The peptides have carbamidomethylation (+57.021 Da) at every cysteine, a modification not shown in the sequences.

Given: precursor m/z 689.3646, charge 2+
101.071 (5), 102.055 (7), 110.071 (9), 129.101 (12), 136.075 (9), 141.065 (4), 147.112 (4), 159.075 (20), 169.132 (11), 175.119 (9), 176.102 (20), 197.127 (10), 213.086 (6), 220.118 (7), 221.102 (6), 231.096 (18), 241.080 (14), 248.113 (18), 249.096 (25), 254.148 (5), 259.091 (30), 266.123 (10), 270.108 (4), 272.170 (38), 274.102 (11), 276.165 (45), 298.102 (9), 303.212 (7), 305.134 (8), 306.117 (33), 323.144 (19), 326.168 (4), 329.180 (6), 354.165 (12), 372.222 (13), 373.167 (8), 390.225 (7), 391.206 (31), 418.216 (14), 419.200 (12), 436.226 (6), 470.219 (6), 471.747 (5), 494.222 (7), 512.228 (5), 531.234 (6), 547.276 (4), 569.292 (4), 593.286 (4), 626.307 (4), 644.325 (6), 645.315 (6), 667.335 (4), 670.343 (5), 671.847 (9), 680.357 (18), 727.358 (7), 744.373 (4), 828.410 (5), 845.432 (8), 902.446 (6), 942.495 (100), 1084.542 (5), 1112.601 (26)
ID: QHGIPGLQGVDTR (0.99)
Formula: C58H96N20O19 | Monoisotopic mass: 1376.7161 Da | Precursor error: -1.0 ppm | Bonds covered: 7 of 12 | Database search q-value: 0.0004 | Source protein: Multifunctional protein CAD (CAD, P27708) | Position in protein: 110-122 | Residues whose order the peaks leave open: Q1-H2, G6-Q8, G9-D11
Marked peaks:
101.071 a1
110.071 imm. H
175.119 y1
248.113 b2-18
249.096 b2-17
266.123 b2
276.165 y2
305.134 b3-18
306.117 b3-17
323.144 b3
373.167 internal-GVDT
418.216 b4-18
419.200 b4-17
436.226 b4
471.747 y9^2
547.276 y5
680.357 precursor-18^2
828.410 y8-17
845.432 y8
942.495 y9
1084.542 b11-18
1112.601 y11

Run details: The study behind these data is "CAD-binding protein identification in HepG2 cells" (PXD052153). Source species: Homo sapiens. Experimental condition: strain: HepG2; material: cell lysate; genotype: stable expression of FLAG-tagged CAD; treatment: pull-down with bait FLAG-CAD; extract: anti-FLAG M2 affinity purification, on-bead tryptic digest. Protein digestion was performed with trypsin. Spectra were acquired by HCD fragmentation; the instrument was Q Exactive.